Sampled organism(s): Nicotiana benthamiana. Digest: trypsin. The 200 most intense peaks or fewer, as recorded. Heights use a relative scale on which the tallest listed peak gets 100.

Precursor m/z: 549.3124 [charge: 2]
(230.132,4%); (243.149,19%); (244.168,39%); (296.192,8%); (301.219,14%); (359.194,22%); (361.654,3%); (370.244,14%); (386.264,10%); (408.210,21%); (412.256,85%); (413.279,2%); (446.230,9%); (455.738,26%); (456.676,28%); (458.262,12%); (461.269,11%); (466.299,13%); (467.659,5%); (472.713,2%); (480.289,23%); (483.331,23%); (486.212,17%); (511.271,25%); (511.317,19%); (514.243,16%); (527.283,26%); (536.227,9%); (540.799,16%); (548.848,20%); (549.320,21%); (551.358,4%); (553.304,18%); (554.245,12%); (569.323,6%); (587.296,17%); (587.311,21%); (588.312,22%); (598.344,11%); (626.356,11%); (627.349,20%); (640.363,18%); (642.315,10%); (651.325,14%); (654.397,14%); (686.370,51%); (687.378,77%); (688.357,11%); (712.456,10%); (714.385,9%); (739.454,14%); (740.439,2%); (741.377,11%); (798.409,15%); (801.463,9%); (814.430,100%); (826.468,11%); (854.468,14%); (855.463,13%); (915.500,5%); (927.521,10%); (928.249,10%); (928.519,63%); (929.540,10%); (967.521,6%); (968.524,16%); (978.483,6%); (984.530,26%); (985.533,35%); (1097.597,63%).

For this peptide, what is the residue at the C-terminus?
K, lysine.

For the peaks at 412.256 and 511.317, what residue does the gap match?
Spacing 99.061 -> valine (V), residue mass 99.068.

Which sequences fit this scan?
LGLQVEVDPK (99%)

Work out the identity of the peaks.
y2 at 244.168; y3 at 359.194; b4 at 412.256; y4 at 458.262; a5 at 483.331; b5 at 511.317; precursor-17^2 at 540.799; y5 at 587.311; b6 at 640.363; y6 at 686.370; y7 at 814.430; a8 at 826.468; b8 at 854.468; y8 at 927.521; y9-17 at 967.521; y9 at 984.530

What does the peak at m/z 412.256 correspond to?
The peak at m/z 412.256 is assigned to b4, which represents the first 4 residues (LGLQ), charge 1+.

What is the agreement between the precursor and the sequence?
Compared with the calculated m/z (549.3137), the error amounts to -2.3 ppm.

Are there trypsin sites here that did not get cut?
No missed cleavages.

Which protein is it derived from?
Ataxin-10 isoform X1 (LOC104245785, A0A1U7YKI5, Nicotiana sylvestris), residues 485 to 494; it is shared, with other genes numbering 2.